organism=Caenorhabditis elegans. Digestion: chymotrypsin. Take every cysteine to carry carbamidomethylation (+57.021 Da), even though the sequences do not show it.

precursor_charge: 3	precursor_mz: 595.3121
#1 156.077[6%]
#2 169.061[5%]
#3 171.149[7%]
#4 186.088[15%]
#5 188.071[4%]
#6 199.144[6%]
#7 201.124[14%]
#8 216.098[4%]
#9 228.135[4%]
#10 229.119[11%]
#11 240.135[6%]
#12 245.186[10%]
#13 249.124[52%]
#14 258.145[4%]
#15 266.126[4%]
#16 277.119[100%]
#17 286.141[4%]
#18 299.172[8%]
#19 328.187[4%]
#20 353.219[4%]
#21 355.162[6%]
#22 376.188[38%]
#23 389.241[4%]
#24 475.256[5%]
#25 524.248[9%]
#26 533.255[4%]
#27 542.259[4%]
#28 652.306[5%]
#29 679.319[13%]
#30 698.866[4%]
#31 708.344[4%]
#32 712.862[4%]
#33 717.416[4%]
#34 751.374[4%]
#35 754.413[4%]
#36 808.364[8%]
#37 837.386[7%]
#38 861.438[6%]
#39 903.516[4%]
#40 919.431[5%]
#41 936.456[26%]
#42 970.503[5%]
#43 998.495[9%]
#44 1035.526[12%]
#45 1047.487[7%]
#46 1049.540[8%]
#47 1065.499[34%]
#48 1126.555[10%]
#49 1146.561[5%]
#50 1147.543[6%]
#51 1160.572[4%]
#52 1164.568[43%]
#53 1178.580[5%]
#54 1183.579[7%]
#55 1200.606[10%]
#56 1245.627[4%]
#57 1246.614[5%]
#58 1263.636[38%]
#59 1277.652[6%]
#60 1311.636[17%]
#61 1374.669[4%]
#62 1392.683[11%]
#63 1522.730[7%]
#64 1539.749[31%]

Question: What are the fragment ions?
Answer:
y2: 245.186
y13 2+: 754.413
b2: 277.119
b3: 376.188
b4: 475.256
b7: 861.438
b8: 998.495
b9: 1126.555
b10: 1183.579
b11: 1311.636
b12 2+: 712.862
b13: 1539.749
b13-NH3: 1522.730
a2: 249.124
a8: 970.503
internal VV-CO: 171.149
internal QG: 186.088
internal VV: 199.144
internal EV-CO: 201.124
internal EV: 229.119
internal EK-H2O: 240.135
internal EK: 258.145
internal HQ: 266.126
internal GQL: 299.172
internal EVV: 328.187
internal EKEH: 524.248

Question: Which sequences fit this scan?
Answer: {"FEVVEKEHQGQLDIL": "almost certain, 99%"}

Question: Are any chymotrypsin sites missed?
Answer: 2, located after F1 and L12.

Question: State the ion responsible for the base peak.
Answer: The peak at m/z 277.119 is the ion b2, which here means the first 2 residues (FE), charge 1+.

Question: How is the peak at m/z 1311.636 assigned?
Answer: The ion b11 accounts for m/z 1311.636: the first 11 residues (FEVVEKEHQGQ), charge 1+.

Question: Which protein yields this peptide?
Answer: Dehydrogenase/reductase SDR family member 1 (dhs-9, Q9N538), residues 83 to 97.